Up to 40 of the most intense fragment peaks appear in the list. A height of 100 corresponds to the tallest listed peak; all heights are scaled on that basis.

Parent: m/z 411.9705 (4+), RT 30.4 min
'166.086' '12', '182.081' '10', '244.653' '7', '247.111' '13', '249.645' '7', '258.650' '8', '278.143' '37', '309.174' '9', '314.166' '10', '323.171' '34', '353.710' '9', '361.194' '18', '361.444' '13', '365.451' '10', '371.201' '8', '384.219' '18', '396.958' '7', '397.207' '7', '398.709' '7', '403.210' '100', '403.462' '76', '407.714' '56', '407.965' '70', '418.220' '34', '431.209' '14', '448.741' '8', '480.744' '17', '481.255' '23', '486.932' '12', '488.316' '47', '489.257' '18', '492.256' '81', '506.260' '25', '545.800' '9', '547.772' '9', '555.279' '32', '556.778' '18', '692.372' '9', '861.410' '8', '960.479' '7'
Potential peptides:
  KRFTESEVIHGRW (very high)
Theoretical neutral mass: 1643.8532 Da
Precursor error: -0.2 ppm
Matched intensity: 57%
Bonds covered: 9 of 12
Neutral mass: 1643.853 Da
Order not fixed by the main ion series: R2-T4, R12-W13
What each peak is:
'166.086' '12' ?, '182.081' '10' ?, '244.653' '7' ?, '247.111' '13' ?, '249.645' '7' ?, '258.650' '8' b4-NH3^2, '278.143' '37' y4^2, '309.174' '9' ?, '314.166' '10' ?, '323.171' '34' b5-NH3^2, '353.710' '9' ?, '361.194' '18' y2, '361.444' '13' ?, '365.451' '10' ?, '371.201' '8' ?, '384.219' '18' y6^2, '396.958' '7' ?, '397.207' '7' ?, '398.709' '7' ?, '403.210' '100' ?, '403.462' '76' ?, '407.714' '56' parent-NH3^4, '407.965' '70' parent-NH3^4 13C, '418.220' '34' y3, '431.209' '14' b7-NH3^2, '448.741' '8' y7^2, '480.744' '17' b8-NH3^2, '481.255' '23' ?, '486.932' '12' ?, '488.316' '47' ?, '489.257' '18' b8^2, '492.256' '81' y8^2, '506.260' '25' y12^3, '545.800' '9' b9^2, '547.772' '9' y9-H2O^2, '555.279' '32' y4, '556.778' '18' y9^2, '692.372' '9' ?, '861.410' '8' b7-NH3, '960.479' '7' b8-NH3

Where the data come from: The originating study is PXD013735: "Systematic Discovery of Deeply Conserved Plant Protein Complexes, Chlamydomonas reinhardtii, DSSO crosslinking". Source organism: Chlamydomonas reinhardtii. Native lysate fractionated on BioSep SEC-s-4000; fractions crosslinked with 0.5 mM DSSO for 1 h, ultrafiltered, reduced/alkylated, digested with trypsin or chymotrypsin, C18 desalted; Orbitrap Fusion Lumos, 135 min data-dependent MS2 (CID) and MS3 (HCD) crosslink method. The sample: run type: fraction series; strain: UTEX 90; material: whole-cell native extract; treatment: DSSO crosslinking (0.5 mM, 1 hour); extract: size exclusion chromatography fraction of native extract; fraction: SEC fraction 15. Proteolysis was carried out with chymotrypsin. MS instrument: Orbitrap Fusion Lumos | fragmentation: CID.